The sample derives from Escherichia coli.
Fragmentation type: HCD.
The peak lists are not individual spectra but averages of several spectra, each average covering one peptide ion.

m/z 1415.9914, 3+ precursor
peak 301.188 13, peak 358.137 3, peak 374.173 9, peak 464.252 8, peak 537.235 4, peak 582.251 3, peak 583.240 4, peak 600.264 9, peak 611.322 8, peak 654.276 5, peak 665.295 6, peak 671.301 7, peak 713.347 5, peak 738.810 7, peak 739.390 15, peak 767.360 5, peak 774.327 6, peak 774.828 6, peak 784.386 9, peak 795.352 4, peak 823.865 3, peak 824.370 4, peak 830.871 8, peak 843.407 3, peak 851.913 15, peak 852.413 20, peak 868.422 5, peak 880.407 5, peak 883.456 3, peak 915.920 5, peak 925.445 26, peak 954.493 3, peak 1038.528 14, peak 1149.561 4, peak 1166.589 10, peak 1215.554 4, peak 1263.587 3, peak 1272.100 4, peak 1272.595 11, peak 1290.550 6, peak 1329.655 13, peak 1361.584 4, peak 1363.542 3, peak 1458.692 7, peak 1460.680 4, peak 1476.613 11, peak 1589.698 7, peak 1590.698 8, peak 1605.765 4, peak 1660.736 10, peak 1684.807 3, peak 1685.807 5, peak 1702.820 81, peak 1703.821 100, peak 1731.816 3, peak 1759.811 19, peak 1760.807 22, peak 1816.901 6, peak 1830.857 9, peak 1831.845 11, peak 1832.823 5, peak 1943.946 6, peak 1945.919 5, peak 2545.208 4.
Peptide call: IGSDEMWDRAEADLAVALEEN(deam)NIPFEYQLGEGAFYGPK (confidence 0.70); IGSDEMWDRAEADLAVALEENN(deam)IPFEYQLGEGAFYGPK (confidence 0.30)
Positional isomers that this scan does not fully resolve.
Protein: Threonine--tRNA ligase (thrS, P0A8M3)
Position in protein: 428-465
Protein's organism: Escherichia coli
Identified fragments under the best match:
ion	m/z
y15 M+1	1703.821
y15	1702.820
y9	925.445
b16 M+1	1760.807
y15(2+) M+1	852.413
b16	1759.811
y15(2+)	851.913
y10	1038.528
y12	1329.655
y3	301.188
b23(2+)	1272.595
b13	1476.613
b15	1660.736
y11	1166.589
internal PFE	374.173
b15(2+)	830.871
b14 M+1	1590.698
y4	464.252
y5	611.322
b14	1589.698
b13(2+)	738.810
y13	1458.692
b11	1290.550
internal PFEYQ	665.295
y8	868.422
b17(2+)	915.920
y15-NH3	1685.807
b16(2+)	880.407
b14(2+)	795.352
b12	1361.584
internal PFEY	537.235
y11-NH3	1149.561
y14	1605.765
b23-H2O(2+)	1263.587
a16	1731.816
y15-NH3(2+)	843.407
y15-H2O	1684.807